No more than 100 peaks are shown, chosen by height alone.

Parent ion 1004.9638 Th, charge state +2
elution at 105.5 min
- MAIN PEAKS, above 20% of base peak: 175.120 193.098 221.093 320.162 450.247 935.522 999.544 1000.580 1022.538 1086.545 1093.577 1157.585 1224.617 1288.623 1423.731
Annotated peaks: 175.120 is y1 +R, 450.247 is y3 +FQ, 1086.545 is y9, 1157.585 is y10 +A, 1288.623 is y11 +M, 221.093 is b2 +GY, 320.162 is b3 +V, 1093.577 is y10-CH4SO, 1224.617 is y11-CH4SO, 193.098 is a2
Assignment: GYVSDAQMASFAM[Oxidation]AIFQR
Est. probability: 90%
Formula: C88H133N23O27S2
Intensity explained: 77%
Backbone bonds with an ion: 7 of 17
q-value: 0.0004

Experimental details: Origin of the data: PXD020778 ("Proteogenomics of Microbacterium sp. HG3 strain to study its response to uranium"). Derived from Microbacterium sp. Recorded for this sample: strain: HG3. The proteins underwent trypsin digestion. Spectra from Q Exactive HF.